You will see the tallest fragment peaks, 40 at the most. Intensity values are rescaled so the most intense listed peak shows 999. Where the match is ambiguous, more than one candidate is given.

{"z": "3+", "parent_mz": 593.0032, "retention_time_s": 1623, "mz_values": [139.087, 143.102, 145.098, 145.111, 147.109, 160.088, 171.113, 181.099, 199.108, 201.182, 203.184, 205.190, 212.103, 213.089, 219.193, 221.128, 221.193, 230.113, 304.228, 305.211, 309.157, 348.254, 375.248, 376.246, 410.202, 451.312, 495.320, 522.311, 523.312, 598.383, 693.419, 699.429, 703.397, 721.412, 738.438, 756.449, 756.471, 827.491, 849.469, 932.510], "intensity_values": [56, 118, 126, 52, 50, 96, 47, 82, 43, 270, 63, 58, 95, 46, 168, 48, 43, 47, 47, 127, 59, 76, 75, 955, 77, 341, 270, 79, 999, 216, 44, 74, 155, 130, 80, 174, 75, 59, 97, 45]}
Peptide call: [iTRAQ8plex]-AFPTQTAGTFK[iTRAQ8plex]
How sure: confident, 99%
Chemical formula: C68[13C]14H129N19[15N]2O22
Calculated mass: 1776.0031 Da
Precursor mass error: -8.6 ppm
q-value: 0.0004
Protein match: BAR/IMD domain-containing adapter protein 2 (Baiap2, Q8BKX1)
Protein positions: 478-488
Neutral mass: 1775.988 Da
Stretches of unproven order: P3-T4
Peak identities: 523.312 b2 | 376.246 b1 | 451.312 y1 | 495.320 a2 | 598.383 y2 | 756.449 y4 | 703.397 b4-H2O | 721.412 b4 | 305.211 intact tag | 849.469 b5 | 212.103 int. TQ-H2O | 738.438 y4-H2O | 348.254 a1 | 699.429 y3 | 827.491 y5 | 230.113 int. TQ | 932.510 b6-H2O | 693.419 a4 | 199.108 int. PT

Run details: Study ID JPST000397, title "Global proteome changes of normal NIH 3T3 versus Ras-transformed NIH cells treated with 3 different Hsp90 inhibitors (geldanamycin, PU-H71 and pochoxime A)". The sample was taken from Mus musculus. Digest: trypsin. Data were collected on TripleTOF 5600.